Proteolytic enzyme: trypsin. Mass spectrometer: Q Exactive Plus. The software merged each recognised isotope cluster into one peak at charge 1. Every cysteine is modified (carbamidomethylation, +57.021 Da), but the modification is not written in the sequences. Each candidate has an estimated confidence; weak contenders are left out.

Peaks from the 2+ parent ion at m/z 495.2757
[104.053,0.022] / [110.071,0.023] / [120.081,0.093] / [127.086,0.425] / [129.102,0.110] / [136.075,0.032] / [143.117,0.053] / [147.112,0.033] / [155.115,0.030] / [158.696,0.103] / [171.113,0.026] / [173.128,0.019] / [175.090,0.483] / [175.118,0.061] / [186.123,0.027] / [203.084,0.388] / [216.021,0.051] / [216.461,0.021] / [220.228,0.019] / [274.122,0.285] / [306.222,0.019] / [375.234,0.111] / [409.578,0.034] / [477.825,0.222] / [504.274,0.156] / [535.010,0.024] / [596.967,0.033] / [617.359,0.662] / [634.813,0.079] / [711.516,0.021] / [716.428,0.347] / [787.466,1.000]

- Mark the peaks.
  {"175.118": "y1", "375.234": "y3", "504.274": "y4", "617.359": "y5", "716.428": "y6", "787.466": "y7", "203.084": "b2", "274.122": "b3", "175.090": "a2", "143.117": "AV-28 internal", "171.113": "AV internal", "104.053": "imm(M)"}

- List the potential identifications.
  AMAVLESLR
Probability: 99%
Other possibilities: none in contention